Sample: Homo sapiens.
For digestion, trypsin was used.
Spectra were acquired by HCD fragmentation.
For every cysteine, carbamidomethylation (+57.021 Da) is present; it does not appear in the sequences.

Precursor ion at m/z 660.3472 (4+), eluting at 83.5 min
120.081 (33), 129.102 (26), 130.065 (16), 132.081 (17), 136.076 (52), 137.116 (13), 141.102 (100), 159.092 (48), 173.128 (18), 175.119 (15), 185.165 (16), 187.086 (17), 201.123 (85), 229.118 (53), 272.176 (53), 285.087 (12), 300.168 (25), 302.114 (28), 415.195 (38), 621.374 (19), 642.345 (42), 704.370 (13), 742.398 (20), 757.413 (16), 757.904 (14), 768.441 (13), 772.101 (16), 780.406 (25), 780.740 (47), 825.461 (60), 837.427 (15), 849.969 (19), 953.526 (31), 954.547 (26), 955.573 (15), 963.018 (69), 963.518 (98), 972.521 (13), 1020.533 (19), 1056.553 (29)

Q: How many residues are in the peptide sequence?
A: Length: 23 residues.

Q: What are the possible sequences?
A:
  IWDLADPEGKGFLDKQGFYVALR (99%)

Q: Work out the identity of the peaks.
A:
| m/z | ion |
|---|---|
| 175.119 | y1 |
| 621.374 | y5 |
| 768.441 | y6 |
| 825.461 | y7 |
| 953.526 | y8 |
| 757.413 | y13^2+ |
| 849.969 | y15^2+ |
| 963.018 | y17^2+ |
| 642.345 | y17^3+ |
| 1020.533 | y18^2+ |
| 704.370 | y19^3+ |
| 780.406 | y21^3+ |
| 300.168 | b2 |
| 415.195 | b3 |
| 272.176 | a2 |
| 201.123 | DL-CO internal |
| 229.118 | DL internal |
| 302.114 | WD internal |
| 120.081 | imm. F |
| 136.076 | imm. Y |
| 159.092 | imm. W |
| 780.740 | y21^3+ isotope |
| 963.518 | y17^2+ isotope |